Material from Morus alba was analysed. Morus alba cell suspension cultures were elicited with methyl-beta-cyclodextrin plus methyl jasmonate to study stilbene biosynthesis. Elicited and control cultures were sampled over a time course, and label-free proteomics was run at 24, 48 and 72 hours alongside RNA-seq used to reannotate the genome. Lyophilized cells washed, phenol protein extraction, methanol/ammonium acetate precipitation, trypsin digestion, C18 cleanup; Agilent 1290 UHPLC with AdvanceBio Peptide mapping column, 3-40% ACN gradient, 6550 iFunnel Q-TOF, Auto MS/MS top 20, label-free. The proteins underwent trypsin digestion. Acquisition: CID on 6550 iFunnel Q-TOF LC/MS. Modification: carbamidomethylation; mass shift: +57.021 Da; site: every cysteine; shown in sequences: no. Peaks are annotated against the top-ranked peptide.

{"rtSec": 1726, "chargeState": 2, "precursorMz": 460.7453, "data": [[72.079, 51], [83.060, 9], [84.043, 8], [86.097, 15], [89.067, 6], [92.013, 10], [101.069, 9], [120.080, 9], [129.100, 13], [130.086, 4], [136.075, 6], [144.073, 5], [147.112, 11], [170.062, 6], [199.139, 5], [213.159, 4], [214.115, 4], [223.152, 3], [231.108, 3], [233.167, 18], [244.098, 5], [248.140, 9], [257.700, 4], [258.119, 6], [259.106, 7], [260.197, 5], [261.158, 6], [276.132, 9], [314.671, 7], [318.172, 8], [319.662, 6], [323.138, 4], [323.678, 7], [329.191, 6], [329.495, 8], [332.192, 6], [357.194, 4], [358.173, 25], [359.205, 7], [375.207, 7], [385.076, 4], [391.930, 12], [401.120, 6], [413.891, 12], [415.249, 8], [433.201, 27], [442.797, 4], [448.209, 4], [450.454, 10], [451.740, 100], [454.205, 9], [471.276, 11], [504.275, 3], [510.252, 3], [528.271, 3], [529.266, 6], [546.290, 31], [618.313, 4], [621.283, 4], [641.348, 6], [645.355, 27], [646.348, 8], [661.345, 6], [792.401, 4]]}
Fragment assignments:
147.112,y1
261.158,y2
318.172,y3
433.201,y4
546.290,y5
645.355,y6
276.132,b2
375.207,b3
130.086,y1-NH3
528.271,y5-H2O
529.266,y5-NH3
314.671,y6-NH3²⁺
258.119,b2-H2O
259.106,b2-NH3
357.194,b3-H2O
358.173,b3-NH3
101.069,a1
248.140,a2
451.740,parent-H2O²⁺
213.159,internal VI
72.079,imm V
84.043,imm Q-NH3
86.097,imm L/I
120.080,imm F
Potential peptides:
- QFVIDGNK, almost certain
Monoisotopic mass: 919.4763 Da
Intensity explained: 60%
Bond coverage: 6 of 7
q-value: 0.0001
Order not shown by the fragments: Q1-F2